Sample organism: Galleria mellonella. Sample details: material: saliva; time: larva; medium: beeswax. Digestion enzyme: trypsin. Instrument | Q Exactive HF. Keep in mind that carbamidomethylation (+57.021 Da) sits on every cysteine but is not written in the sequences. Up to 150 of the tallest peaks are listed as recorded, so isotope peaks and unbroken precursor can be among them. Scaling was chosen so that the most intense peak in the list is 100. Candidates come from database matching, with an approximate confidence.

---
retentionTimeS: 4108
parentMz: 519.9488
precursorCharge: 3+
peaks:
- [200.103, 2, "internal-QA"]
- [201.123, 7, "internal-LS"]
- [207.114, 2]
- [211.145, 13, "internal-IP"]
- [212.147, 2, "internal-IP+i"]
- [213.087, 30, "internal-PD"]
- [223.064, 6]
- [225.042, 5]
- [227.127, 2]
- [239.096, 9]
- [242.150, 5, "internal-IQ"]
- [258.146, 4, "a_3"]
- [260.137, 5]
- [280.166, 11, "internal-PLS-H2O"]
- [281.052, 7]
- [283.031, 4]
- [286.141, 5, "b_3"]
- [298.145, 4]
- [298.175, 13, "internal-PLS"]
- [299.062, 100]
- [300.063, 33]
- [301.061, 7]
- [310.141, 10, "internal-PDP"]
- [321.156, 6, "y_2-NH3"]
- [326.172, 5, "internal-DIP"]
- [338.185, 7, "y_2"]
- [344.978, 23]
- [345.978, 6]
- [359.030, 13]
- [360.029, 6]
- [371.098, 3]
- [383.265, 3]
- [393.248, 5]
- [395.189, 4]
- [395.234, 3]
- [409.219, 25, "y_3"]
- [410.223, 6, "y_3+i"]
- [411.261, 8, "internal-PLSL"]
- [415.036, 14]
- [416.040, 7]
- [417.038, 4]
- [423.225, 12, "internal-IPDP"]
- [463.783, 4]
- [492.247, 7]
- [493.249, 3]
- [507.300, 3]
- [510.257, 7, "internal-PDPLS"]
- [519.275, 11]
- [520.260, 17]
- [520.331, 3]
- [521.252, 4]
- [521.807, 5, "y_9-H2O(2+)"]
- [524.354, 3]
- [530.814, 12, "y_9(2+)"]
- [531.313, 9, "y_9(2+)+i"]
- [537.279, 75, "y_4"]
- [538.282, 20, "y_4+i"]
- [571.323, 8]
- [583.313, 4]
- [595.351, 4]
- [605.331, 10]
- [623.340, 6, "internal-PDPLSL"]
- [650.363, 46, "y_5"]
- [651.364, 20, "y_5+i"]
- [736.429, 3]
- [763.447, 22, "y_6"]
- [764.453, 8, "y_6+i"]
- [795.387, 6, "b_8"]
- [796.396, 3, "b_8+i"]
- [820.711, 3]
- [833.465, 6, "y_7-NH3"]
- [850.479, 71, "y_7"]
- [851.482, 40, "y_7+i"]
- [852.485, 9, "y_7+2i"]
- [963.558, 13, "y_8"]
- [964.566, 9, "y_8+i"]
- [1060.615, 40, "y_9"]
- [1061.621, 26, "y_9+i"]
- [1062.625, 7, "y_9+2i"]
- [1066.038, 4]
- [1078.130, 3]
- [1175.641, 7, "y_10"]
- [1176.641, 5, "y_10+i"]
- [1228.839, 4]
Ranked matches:
1. GDIPDPLSLIQAYR | 99%
Theoretical neutral mass: 1556.8199 Da; Explained intensity: 63%; Bond coverage: 10 of 13; Neutral mass: 1556.825 Da